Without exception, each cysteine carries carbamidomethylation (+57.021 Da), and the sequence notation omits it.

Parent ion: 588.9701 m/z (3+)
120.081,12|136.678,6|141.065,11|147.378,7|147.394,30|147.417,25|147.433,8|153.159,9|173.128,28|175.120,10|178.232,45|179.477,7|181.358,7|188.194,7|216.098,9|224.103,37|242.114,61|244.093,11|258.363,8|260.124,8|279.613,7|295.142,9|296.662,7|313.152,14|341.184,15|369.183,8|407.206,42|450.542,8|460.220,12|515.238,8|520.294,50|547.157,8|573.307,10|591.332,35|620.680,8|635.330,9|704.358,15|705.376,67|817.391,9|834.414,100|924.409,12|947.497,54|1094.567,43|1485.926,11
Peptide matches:
  GTTVPSQFIENAIMTR: 99%
Calculated mass: 1763.8876 Da
Bond coverage: 9 of 15
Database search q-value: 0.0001
Protein's organism: Trichoplusia ni
Neutral mass: 1763.888 Da
Interpreted peaks:
834.414 → y7
705.376 → y6
242.114 → b3-H2O
947.497 → y8
520.294 → y4
1094.567 → y9
407.206 → y3
591.332 → y5
341.184 → b4-H2O
313.152 → internal PSQ
460.220 → internal PSQF
120.081 → imm(F)
141.065 → b2-H2O
244.093 → internal EN
175.120 → y1
573.307 → y5-H2O
295.142 → internal PSQ-H2O
817.391 → y7-NH3
216.098 → internal SQ
260.124 → b3

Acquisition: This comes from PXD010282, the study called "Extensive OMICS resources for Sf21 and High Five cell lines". The study's record names Spodoptera frugiperda and Trichoplusia ni. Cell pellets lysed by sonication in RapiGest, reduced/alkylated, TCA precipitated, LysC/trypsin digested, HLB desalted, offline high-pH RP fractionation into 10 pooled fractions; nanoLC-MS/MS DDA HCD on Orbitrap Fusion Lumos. The sample: strain: High Five; material: cells; extract: tryptic peptides, high pH reversed-phase prefractionated; method: MaxQuant Andromeda peak list, HCD FTMS. Digestion enzyme: trypsin. Fragments with a clear isotope pattern were recalculated as singly charged ions.